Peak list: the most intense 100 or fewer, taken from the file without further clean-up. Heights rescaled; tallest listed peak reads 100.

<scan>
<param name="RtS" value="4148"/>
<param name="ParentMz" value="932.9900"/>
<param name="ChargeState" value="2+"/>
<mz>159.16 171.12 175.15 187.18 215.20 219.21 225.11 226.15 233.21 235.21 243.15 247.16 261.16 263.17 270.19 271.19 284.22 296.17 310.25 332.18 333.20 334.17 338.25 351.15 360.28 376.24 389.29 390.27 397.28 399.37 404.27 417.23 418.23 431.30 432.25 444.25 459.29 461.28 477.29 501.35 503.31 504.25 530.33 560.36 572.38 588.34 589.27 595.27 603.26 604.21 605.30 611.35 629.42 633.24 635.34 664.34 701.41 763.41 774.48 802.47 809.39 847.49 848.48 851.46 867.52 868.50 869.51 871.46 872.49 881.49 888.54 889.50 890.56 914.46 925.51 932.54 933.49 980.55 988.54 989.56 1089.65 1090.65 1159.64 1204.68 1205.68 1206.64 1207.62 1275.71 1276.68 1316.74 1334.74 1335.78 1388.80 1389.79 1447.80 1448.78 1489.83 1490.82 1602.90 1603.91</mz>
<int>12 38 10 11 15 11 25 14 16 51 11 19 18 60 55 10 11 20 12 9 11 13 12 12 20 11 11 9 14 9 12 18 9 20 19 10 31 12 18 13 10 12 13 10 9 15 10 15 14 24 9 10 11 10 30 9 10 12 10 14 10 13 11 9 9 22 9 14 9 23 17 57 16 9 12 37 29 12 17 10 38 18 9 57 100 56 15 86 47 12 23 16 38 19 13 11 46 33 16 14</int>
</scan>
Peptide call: YVITLADTVSTLSYYR
Probability correct: 0.99
Competing matches: none
Modifications: none | Mass error: +1.9 ppm | Matched intensity: 39% | Cleavages seen: 14 of 15 | From protein: DNA-directed DNA polymerase (Tb11.02.0770, Q386I5) | Position in protein: 1037-1052 | Neutral mass: 1863.965 Da | Residues whose order the peaks leave open: Y1-V2
Peak assignments: 1275.71 (y(11)) | 263.17 (b(2)) | 1204.68 (y(10)) | 889.50 (y(7)) | 235.21 (a(2)) | 1276.68 (y(11) isotope) | 1489.83 (y(13)) | 1388.80 (y(12)) | 1089.65 (y(9)) | 1490.82 (y(13) isotope) | 459.29 (b(4)-H2O) | 1389.79 (y(12) isotope) | 1090.65 (y(9) isotope) | 477.29 (b(4)) | 988.54 (y(8)) | 890.56 (y(7) isotope) | 1602.90 (y(14)) | 588.34 (y(4)) | 871.46 (y(7)-H2O) | 802.47 (y(6)) | 1603.91 (y(14) isotope) | 501.35 (y(3)) | 338.25 (y(2)) | 376.24 (b(3)) | 989.56 (y(8) isotope) | 175.15 (y(1)) | 701.41 (y(5)) | 572.38 (b(5)-H2O)

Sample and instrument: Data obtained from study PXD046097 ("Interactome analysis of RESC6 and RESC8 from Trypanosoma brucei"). Sample: Trypanosoma brucei. The sample: strain: procyclic form 29-13; material: mitochondrial extract; extract: streptavidin pulldown of biotinylated proteins; genotype: RESC6-TurboID, RESC14 RNAi. The sample was digested using trypsin. The spectra come from Orbitrap Fusion Lumos, and fragmentation was by HCD. Fragment tolerance: 0.5 m/z.